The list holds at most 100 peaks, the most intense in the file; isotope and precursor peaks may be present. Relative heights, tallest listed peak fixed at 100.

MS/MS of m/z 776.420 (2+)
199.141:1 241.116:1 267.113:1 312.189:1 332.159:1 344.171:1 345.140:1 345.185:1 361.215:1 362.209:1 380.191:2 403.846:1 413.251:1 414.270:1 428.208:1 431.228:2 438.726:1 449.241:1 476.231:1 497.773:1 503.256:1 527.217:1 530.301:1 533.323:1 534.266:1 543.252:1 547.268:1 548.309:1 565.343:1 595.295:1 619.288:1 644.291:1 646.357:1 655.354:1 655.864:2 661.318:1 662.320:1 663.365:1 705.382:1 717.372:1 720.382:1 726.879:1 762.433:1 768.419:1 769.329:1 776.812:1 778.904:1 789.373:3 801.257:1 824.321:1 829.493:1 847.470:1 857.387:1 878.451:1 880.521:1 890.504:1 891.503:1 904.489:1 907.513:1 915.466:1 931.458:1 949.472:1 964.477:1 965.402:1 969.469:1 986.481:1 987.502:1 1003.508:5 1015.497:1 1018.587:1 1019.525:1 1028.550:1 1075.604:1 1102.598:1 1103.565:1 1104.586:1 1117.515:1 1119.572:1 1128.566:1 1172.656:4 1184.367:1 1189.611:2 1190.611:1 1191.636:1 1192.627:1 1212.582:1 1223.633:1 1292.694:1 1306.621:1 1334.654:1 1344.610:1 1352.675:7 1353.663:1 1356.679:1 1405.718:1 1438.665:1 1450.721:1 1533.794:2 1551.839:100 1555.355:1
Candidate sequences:
1) IEHPGLSIGDTAK(+86.04)K [very low]
2) IEHPGLSIGDTAKK(+86.04) [very low]
Annotated peaks for the leading candidate: [(380.191, "b3"), (414.270, "y3-H2O"), (533.323, "y4"), (534.266, "b5"), (646.357, "y12-H2O^2+"), (655.354, "y12^2+"), (705.382, "y6"), (847.470, "b8"), (904.489, "b9"), (1018.587, "y9"), (1019.525, "b10"), (1075.604, "y10"), (1172.656, "y11"), (1292.694, "y12-NH3"), (1405.718, "b13"), (1551.839, "p")]

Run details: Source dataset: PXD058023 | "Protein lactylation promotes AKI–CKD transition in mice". Species: Mus musculus. The sample: material: kidney. Proteolytic enzyme: trypsin. The instrument in this experiment was timsTOF Pro. The peak lists were processed by MaxQuant, which moves fragments of known charge to their 1+ m/z.